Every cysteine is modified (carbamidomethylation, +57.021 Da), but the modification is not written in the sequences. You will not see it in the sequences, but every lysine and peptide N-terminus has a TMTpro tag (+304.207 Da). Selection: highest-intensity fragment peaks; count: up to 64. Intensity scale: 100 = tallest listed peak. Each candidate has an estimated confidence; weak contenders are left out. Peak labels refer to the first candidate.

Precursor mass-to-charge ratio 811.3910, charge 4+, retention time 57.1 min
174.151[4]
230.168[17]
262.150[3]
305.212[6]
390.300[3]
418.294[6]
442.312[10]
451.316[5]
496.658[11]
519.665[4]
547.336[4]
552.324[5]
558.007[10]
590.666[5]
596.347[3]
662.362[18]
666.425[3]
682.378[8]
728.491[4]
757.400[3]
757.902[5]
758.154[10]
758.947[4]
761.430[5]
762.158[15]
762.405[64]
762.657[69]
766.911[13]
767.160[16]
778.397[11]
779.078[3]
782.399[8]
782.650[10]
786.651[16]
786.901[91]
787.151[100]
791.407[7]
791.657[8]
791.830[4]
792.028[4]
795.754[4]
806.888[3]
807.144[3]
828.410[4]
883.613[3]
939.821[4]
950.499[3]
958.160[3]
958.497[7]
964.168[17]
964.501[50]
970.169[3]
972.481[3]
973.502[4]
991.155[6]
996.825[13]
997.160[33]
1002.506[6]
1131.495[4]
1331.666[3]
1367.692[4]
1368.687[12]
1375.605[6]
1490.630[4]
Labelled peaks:
- y1, 451.316
- y2, 883.613
- y2²⁺, 442.312
- y5³⁺, 496.658
- y6³⁺, 552.324
- y7³⁺, 590.666
- b1, 418.294
- b2, 547.336
- b3, 662.362
- b4, 761.430
- b7-H3PO4, 1002.506
- b10-H3PO4, 1375.605
- b11-H3PO4, 1490.630
- b15-H3PO4²⁺, 1131.495
- a1, 390.300
- p-H3PO4⁴⁺, 786.901
- p-H2O⁴⁺, 806.888
- p-NH3⁴⁺, 807.144
- cleaved tag, 305.212
- p-H3PO4⁴⁺ 13C, 787.151
Rank 1: IEDVGS(+79.97)DEEDDS(+79.97)GKDKK
Posterior probability: 99%
Molecular formula: C106[13C]28H222N24[15N]8O54P2 | Error: -13.5 ppm | Share of listed intensity explained: 38% | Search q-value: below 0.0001 | Observed mass: 3241.535 Da | Residues whose order the peaks leave open: G5-D10, G13-D15

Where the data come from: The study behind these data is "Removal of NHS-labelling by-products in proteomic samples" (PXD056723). Organisms in this study: Homo sapiens and Bos taurus. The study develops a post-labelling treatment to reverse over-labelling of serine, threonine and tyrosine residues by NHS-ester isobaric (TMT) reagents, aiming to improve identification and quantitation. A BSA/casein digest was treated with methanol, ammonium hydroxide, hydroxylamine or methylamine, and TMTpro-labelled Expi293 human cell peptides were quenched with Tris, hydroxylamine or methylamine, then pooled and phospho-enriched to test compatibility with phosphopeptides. Experimental condition: strain: Expi293; material: cell line tryptic peptides; treatment: pooled quench conditions; extract: phosphopeptide enriched (Zr IMAC); pooled channels: Tris, hydroxylamine, methylamine quench. The digest was prepared with trypsin. The fragmentation method was HCD, and the measurements were made on Orbitrap Ascend.